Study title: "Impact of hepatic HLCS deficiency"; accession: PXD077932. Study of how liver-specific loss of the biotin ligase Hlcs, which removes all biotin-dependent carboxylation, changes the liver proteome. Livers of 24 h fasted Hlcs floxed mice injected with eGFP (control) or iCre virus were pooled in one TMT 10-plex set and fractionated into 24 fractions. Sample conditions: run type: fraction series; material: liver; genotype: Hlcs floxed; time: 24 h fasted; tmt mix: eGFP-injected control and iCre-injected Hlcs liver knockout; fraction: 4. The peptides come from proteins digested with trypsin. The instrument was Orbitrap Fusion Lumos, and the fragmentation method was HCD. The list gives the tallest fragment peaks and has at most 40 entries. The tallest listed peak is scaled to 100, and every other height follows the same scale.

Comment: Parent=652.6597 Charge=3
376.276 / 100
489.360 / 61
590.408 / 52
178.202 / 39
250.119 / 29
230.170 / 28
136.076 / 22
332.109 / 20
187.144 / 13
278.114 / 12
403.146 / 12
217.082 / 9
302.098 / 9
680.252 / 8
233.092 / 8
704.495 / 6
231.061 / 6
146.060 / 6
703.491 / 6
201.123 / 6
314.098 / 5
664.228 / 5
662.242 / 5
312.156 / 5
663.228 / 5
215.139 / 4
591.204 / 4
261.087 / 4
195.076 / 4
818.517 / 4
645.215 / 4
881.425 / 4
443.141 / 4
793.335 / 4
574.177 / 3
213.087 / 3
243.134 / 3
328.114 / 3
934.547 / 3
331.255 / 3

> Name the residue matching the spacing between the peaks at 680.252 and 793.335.
The residue matching the gap of 113.083 is leucine or isoleucine (L/I), residue mass 113.084.

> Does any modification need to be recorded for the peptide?
Reportable modification: yes; a TMT 6/10/11-plex tag on K15.

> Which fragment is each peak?
376.28: y1 +K[+229.1629]
489.36: y2 +I
590.41: y3 +T
703.49: y4 +L
818.52: y5 +D
278.11: b2 +NY
680.25: b6
793.34: b7 +I
261.09: b2-NH3
591.20: b5-H2O
662.24: b6-H2O
663.23: b6-NH3
250.12: a2
187.14: internal-LT-CO
215.14: internal-LT
217.08: internal-TD
231.06: internal-DD
243.13: internal-IE
302.10: internal-DDA
314.10: internal-TDD-H2O
332.11: internal-TDD
403.15: internal-TDDA
136.08: imm. Y
230.17: tag ion

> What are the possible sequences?
NYTDDAIETDDLTIK[+229.1629] (very strong, 99%)

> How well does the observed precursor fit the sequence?
Calculated m/z 652.6598 implies an error of -0.1 ppm.

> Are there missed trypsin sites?
No missed cleavages.

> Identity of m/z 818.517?
m/z 818.517 is assigned as y5, that is, the last 5 residues (DLTIK), charge 1+.